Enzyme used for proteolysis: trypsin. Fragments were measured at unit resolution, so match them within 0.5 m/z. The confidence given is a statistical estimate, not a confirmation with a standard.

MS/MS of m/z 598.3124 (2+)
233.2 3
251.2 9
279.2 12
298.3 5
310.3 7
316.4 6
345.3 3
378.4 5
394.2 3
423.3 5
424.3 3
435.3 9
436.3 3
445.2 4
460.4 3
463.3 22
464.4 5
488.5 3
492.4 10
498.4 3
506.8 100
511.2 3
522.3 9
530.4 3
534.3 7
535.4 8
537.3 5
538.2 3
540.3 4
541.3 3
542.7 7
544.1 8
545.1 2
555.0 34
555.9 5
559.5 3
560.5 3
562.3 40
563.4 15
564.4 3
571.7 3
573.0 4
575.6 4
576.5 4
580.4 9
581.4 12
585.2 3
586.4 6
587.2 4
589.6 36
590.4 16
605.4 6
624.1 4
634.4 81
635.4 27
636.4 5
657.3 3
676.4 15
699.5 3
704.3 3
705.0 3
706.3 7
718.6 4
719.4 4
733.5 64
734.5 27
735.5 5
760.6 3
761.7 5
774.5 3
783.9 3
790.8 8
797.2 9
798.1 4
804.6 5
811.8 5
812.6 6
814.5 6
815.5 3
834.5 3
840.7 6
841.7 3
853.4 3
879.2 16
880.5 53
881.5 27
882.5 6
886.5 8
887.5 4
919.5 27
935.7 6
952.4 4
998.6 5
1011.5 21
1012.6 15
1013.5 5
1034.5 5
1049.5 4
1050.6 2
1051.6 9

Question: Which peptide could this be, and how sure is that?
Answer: SPMFVPNIYK
Match confidence: 99%
Alternative assignments: none

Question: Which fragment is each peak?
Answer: 310.3 = y2, 423.3 = y3, 435.3 = a4, 445.2 = b4-H2O, 463.3 = b4, 464.4 = b4 13C, 537.3 = y4, 555.0 = y9^2, 562.3 = b5, 563.4 = b5 13C, 589.6 = p-H2O^2, 634.4 = y5, 635.4 = y5 13C, 733.5 = y6, 734.5 = y6 13C, 880.5 = y7, 881.5 = y7 13C, 886.5 = b8, 887.5 = b8 13C, 1011.5 = y8, 1012.6 = y8 13C, 1049.5 = b9, 1050.6 = b9 13C

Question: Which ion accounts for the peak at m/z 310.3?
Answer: m/z 310.3 is due to y2, that is, the last 2 residues (YK), charge 1+.

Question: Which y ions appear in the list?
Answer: y2, y3, y4, y5, y6, y7, y8 and y9.